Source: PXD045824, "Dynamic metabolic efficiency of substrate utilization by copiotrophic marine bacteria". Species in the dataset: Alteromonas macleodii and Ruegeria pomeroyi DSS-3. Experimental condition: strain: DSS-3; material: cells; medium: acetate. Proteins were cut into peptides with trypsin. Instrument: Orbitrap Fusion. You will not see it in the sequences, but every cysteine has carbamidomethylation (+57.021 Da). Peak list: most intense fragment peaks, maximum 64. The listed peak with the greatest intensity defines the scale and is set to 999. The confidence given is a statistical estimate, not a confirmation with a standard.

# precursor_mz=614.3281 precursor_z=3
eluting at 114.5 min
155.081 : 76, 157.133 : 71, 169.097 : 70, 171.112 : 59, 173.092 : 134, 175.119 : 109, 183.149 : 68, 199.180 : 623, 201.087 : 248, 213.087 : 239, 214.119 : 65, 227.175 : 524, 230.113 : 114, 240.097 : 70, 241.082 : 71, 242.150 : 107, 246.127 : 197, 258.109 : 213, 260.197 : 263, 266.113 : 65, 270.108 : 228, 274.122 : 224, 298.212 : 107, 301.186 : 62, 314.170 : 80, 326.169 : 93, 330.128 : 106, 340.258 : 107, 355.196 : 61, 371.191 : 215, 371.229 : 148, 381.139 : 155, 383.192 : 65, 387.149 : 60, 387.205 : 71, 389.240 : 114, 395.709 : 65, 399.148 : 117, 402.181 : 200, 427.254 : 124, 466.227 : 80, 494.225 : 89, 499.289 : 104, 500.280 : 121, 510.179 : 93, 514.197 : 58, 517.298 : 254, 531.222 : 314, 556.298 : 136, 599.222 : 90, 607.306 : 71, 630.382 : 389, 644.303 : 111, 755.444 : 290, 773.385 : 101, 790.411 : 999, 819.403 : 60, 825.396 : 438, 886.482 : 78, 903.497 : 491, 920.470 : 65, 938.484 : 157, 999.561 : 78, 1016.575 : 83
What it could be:
- LLAEEGPDILCLQEIK - high, 99%
Modifications: only the fixed ones
Elemental formula: C81H137N19O27S
Error: -1.5 ppm
Intensity explained: 80%
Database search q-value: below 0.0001
Observed mass: 1839.962 Da
Residues the ladder does not order: G6-D8, I15-K16
Peaks accounted for:
mz,ion
155.08,int. GP
173.09,int. AE-CO
199.18,a2
201.09,int. AE
213.09,int. PD
227.18,b2
230.11,int. QE-CO
240.10,int. QE-H2O
242.15,int. LQ
246.13,int. LC-CO
258.11,int. QE
260.20,y2
270.11,int. GPD
274.12,int. LC
298.21,b3
314.17,int. LAE
326.17,int. PDI
330.13,int. AEE
371.19,int. LQE
371.23,y3-H2O
383.19,int. GPDI
387.15,int. AEEG
387.21,int. ILC
389.24,y3
395.71,y6++
399.15,int. EGPD
402.18,int. CLQ
427.25,b4
499.29,y4-H2O
517.30,y4
531.22,int. CLQE
556.30,b5
630.38,y5
773.39,y6-NH3
790.41,y6
825.40,b8
903.50,y7
920.47,b9-H2O
938.48,b9
999.56,y8-NH3
1016.58,y8